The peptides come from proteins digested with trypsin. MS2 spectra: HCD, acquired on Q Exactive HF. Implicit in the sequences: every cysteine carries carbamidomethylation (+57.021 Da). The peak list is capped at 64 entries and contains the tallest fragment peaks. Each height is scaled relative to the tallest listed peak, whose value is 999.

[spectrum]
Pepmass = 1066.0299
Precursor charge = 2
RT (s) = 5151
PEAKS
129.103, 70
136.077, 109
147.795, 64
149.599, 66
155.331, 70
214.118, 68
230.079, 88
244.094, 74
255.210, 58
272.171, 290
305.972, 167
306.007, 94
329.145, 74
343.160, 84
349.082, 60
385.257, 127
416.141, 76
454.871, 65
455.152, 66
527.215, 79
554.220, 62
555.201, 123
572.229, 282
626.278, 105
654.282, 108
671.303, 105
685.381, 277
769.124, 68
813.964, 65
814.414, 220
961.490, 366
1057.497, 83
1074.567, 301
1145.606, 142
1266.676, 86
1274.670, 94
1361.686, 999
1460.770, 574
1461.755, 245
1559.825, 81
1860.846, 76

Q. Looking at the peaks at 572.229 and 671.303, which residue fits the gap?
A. That is a gap of 99.074, so it matches valine (V) (residue mass 99.068).

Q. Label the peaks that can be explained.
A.
m/z 129.103: a2
m/z 136.077: Imm-Y
m/z 214.118: b3
m/z 230.079: internal ND
m/z 244.094: internal EN
m/z 272.171: y2
m/z 329.145: internal NDV
m/z 343.160: b4
m/z 385.257: y3
m/z 416.141: internal GEND
m/z 554.220: b6-H2O
m/z 555.201: b6-NH3
m/z 572.229: b6
m/z 654.282: b7-NH3
m/z 671.303: b7
m/z 685.381: y5
m/z 814.414: y6
m/z 961.490: y7
m/z 1057.497: b11
m/z 1074.567: y8
m/z 1145.606: y9
m/z 1274.670: y10
m/z 1361.686: y11
m/z 1460.770: y12
m/z 1559.825: y13

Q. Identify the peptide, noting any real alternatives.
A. VGGENDVVSEAIFEHYLPR (99%)

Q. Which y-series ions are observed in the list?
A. y2, y3, y5, y6, y7, y8, y9, y10, y11, y12 and y13.

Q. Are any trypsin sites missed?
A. No site was missed.

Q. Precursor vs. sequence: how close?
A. Calc. m/z 1066.0264, error +3.3 ppm.